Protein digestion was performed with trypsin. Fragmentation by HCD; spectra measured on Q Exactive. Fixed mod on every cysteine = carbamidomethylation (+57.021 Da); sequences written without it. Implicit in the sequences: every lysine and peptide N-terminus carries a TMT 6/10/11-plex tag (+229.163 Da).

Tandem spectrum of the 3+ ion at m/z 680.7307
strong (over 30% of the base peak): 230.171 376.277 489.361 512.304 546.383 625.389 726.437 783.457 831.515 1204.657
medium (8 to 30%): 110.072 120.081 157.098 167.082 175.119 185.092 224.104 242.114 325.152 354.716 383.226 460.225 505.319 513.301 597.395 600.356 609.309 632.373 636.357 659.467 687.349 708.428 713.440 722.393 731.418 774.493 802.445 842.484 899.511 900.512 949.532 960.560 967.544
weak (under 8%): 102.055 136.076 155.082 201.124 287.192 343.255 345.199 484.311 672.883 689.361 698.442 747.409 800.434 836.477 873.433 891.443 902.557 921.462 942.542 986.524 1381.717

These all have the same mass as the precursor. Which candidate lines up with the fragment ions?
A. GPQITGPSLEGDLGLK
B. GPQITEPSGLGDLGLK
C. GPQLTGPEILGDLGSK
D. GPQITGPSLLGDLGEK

(A)
Compare the matched b and y ions: 14 for A, 11 for B, 6 for C and 9 for D.

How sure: high, 99%
Assigned peaks:
y1+	376.28
y3+	546.38
tag ion	230.17
b5+	726.44
b4+	625.39
b6+	783.46
b3+	512.30
y2+	489.36
y6+	831.52
y4+	659.47
a4+	597.40
internal GPS-H2O	224.10
b8-H2O+	949.53
b8+	967.54
internal PS-H2O	167.08
y7+	960.56
internal PS	185.09
y5+	774.49
internal GPS	242.11
internal PS-CO	157.10
b5-H2O+	708.43
b1+	287.19
b12+	1381.72
internal GP	155.08
internal SL	201.12
imm. E	102.06
a3+	484.31
a5+	698.44
y7-H2O+	942.54